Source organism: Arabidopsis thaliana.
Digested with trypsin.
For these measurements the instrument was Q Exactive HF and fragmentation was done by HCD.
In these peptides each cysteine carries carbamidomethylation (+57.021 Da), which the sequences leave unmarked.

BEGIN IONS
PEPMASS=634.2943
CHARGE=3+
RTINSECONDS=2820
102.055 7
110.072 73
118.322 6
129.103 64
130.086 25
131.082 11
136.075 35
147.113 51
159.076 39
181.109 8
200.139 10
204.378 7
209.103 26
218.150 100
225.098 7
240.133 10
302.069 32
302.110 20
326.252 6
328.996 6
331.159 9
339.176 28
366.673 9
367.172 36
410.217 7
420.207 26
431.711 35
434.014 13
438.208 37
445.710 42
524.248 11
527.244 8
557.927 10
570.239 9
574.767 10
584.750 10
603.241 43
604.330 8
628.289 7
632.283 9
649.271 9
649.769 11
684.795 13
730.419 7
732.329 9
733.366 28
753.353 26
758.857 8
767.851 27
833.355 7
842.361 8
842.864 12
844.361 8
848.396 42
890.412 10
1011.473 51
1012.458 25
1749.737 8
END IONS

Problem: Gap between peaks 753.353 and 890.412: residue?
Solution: Here the gap is 137.059, a match for histidine (H) with its residue mass of 137.059.

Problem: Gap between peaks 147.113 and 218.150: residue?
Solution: Between the peaks lies a gap of 71.037, matching alanine (A), for which the residue mass is 71.037.

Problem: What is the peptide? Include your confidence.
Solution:
* SAAHASLN(deam)HYDEALSDAK (confident)

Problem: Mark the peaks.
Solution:
218.150,y2
110.072,imm(H)
129.103,y1-H2O
1011.473,y9
147.113,y1
848.396,y8
445.710,b9^2+
159.076,b2
438.208,b5
367.172,b4
136.075,imm(Y)
733.366,y7
339.176,a4
767.851,y14^2+
420.207,y4
209.103,internal-AH
753.353,b8
130.086,y1-NH3
684.795,b13^2+
842.864,b16^2+ isotope
131.082,a2
649.769,b12^2+ isotope
584.750,b11^2+
890.412,b9
574.767,y10^2+
557.927,y15^3+
200.139,y2-H2O
632.283,y11^2+
649.271,b12^2+
732.329,y13^2+
842.361,b16^2+
181.109,internal-AH-CO
527.244,b10^2+
758.857,y14-H2O^2+
604.330,y6
410.217,a5
833.355,b16-H2O^2+
628.289,prec-H2O^3+
102.055,imm(E)